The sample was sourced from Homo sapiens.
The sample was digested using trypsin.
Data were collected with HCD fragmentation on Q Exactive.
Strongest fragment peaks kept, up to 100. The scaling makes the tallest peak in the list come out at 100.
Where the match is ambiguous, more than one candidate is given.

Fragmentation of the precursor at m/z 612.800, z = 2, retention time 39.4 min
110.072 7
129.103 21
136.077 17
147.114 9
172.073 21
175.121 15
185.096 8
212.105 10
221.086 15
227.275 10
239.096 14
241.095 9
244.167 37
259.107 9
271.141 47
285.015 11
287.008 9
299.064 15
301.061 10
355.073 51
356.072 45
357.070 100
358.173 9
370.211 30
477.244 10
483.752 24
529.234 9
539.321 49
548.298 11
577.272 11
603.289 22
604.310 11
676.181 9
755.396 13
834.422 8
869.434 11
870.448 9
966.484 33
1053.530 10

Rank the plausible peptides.
GNSPNSEPPTPK
Conf.: almost certain
Other contenders: none found

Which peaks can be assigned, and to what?
129.103	y1-H2O+
147.114	y1+
172.073	b2+
241.095	b3-H2O+
244.167	y2+
259.107	b3+
483.752	y9++
539.321	y5+
755.396	y7+
869.434	y8+
966.484	y9+
1053.530	y10+

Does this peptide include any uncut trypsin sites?
Zero missed sites.

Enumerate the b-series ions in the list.
b2 and b3.

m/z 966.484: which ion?
The identity of the m/z 966.484 peak is y9+: the last 9 residues (PNSEPPTPK), charge 1+.

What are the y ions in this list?
y1, y2, y5, y7, y8, y9 and y10.